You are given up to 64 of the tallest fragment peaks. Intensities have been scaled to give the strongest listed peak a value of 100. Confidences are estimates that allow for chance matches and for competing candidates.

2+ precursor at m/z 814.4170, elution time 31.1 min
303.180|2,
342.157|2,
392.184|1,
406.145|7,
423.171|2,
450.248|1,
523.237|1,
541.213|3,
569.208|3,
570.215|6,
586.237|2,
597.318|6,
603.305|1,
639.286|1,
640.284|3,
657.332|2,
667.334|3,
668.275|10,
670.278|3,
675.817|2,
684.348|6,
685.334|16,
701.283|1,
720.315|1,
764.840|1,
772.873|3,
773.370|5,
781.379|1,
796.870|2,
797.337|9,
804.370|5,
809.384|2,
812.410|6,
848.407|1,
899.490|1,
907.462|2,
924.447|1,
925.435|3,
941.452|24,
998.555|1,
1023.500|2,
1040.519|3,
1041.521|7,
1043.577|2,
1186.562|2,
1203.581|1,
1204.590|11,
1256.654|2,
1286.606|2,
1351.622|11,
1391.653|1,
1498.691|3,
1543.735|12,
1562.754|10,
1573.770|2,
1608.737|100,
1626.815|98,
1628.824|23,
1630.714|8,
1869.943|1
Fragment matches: y7 (899.49); y7^2+ (450.25); y8 +V (998.56); y10 +EE (1256.65); y3-NH3 (392.18); y5-H2O (667.33); y11-NH3^2+ (684.35)
Call: DKQEEVLTLYFDK
Reliability: 0.90
Other candidates: none
Formula: C74H114N16O25; Monoisotopic mass: 1626.8141 Da; Explained intensity: 3%; Precursor neutral mass: 1626.819 Da
Another precursor seems to contribute: QFM[Oxidation]YVEQSFFQR, 2+, precursor 813.38. Ions: y2 (303.18); b3 (423.17); b4 (586.24); y4 (597.32); y6 (812.41); y7 (941.45); y8 (1040.52); y9 (1203.58)

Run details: Organism: Phytophthora nicotianae. Flagella and cell bodies separated, membrane proteins enriched (Mem-PER kit), SDS-PAGE gel bands trypsin-digested, C18 desalted; nanoElute C18 Aurora column, timsTOF Pro, positive DDA-PASEF, PEAKS label-free quantification. Conditions of this sample: material: zoospore flagella membrane fraction; time: zoospore stage; medium: V8 liquid medium, then 2% water agar for 7 days, zoospores released in water; extract: membrane-enriched (Mem-PER), SDS-PAGE gel band in-gel tryptic digest. The protein sample was treated with trypsin for digestion. MS used: timsTOF Pro.